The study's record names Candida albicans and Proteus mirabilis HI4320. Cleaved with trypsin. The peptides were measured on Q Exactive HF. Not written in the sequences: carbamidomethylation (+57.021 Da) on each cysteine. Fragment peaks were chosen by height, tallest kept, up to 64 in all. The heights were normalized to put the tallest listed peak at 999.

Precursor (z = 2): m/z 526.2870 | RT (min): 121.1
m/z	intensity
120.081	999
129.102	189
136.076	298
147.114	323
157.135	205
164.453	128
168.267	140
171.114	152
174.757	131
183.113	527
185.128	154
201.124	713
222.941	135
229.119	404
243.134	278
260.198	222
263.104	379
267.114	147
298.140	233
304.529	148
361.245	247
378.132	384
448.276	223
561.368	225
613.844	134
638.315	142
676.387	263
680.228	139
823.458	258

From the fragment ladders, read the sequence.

Charge 2+ and m/z 526.2870 put the neutral mass of the precursor at 1050.559 Da.

y series from the C-terminal end, starting value H2O + H+ (19.018):
y1 147.114: +128.096 = K
y2 260.198: +113.084 = L/I
y3 361.245: +101.047 = T
y4 448.276: +87.031 = S
y5 561.368: +113.092 = L/I
y6 676.387: +115.019 = D
y7 823.458: +147.071 = F
Gap from the last y ion to MH+: 228.11 = tentatively D + L/I, or E + V, or M + P, order unknown

Together the steps give [228.11]FDLSTLK, with each open stretch written as its mass. Read L as L or I.

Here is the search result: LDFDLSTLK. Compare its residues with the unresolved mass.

228.11: LD, 228.111 by calculation
Whole peptide: calculated 1050.560 Da, measured 1050.559.

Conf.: very strong, 99%
Marked peaks: 120.081 -> immonium F | 129.102 -> y1-H2O | 147.114 -> y1 | 201.124 -> a2 | 229.119 -> b2 | 260.198 -> y2 | 263.104 -> internal DF | 361.245 -> y3 | 378.132 -> internal DFD | 448.276 -> y4 | 561.368 -> y5 | 676.387 -> y6 | 823.458 -> y7